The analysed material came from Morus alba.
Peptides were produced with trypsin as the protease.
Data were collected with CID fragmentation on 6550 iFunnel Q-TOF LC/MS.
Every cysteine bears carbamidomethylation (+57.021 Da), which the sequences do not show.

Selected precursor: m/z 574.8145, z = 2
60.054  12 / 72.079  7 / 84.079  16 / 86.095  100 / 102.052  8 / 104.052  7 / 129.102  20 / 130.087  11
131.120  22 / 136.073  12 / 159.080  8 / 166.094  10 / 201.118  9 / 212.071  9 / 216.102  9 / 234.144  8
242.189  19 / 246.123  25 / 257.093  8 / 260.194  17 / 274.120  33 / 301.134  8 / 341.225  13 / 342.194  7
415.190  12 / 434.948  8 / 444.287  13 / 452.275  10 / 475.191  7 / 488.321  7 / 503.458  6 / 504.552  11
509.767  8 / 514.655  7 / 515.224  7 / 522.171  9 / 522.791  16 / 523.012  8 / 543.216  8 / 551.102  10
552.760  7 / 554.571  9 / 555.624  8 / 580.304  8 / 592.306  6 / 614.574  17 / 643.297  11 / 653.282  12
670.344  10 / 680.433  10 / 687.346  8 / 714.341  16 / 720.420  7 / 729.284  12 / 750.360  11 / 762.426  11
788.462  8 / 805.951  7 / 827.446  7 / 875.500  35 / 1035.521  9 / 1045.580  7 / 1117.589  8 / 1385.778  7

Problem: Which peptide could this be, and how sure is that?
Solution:
1. LCSNVLAMIK - very high, 99%

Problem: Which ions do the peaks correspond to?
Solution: imm L/I 86.095; y8 875.500; b2 274.120; a2 246.123; y1-H2O 129.102; y2 260.194; imm K-NH3 84.079; y1-NH3 130.087; y9 1035.521; b6 687.346; y7 788.462; b4 475.191; imm M 104.052; imm V 72.079